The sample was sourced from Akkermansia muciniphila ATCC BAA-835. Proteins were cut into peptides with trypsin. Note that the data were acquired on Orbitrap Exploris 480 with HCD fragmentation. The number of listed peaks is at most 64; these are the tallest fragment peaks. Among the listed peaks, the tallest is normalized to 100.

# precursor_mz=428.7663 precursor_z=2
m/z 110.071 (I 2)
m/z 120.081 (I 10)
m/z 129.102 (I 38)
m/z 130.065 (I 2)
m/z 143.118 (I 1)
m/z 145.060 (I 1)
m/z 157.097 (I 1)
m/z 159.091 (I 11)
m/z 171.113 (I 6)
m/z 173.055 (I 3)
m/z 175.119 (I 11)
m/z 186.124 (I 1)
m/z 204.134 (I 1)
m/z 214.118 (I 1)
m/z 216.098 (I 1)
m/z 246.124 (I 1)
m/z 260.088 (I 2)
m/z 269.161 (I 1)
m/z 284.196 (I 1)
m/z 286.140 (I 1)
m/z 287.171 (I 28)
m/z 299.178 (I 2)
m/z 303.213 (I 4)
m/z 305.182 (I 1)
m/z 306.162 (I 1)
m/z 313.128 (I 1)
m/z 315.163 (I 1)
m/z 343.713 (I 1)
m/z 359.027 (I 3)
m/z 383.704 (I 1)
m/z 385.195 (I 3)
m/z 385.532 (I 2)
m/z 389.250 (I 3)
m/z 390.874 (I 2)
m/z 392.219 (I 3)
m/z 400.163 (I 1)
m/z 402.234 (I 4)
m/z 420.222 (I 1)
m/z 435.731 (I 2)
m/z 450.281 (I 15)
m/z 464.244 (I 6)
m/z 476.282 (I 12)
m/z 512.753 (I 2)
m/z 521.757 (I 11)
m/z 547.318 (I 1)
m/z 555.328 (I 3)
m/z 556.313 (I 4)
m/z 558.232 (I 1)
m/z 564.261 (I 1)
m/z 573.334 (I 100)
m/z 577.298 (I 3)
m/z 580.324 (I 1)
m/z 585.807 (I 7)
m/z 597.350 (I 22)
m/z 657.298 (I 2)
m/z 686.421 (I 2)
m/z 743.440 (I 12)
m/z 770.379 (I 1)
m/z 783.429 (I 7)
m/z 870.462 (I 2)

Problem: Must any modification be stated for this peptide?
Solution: No.

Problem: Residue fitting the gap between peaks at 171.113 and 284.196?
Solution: It works out to 113.083, which fits leucine or isoleucine (L/I) (residue mass 113.084).

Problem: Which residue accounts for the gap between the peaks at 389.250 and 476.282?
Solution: The spacing comes out at 87.032. That corresponds to serine (S), residue mass 87.032.

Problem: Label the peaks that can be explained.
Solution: 175.12: y1+ +R | 389.25: y3+ +TL | 476.28: y4+ +S | 573.33: y5+ +P | 287.17: y5++ | 686.42: y6+ +I | 343.71: y6++ | 743.44: y7+ +G | 171.11: b2+ +LG | 284.20: b3+ +I | 555.33: y5-H2O+ | 556.31: y5-NH3+ | 143.12: a2+ | 286.14: PST internal

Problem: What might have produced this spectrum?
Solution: LGIPSTLR
Match confidence: 99%
Apparently also in the isolation window: LKDGSWFFKR [z=3] - 303.21: y2+ | 450.28: y3+ | 597.35: y4+ | 783.43: y5+ | 870.46: y6+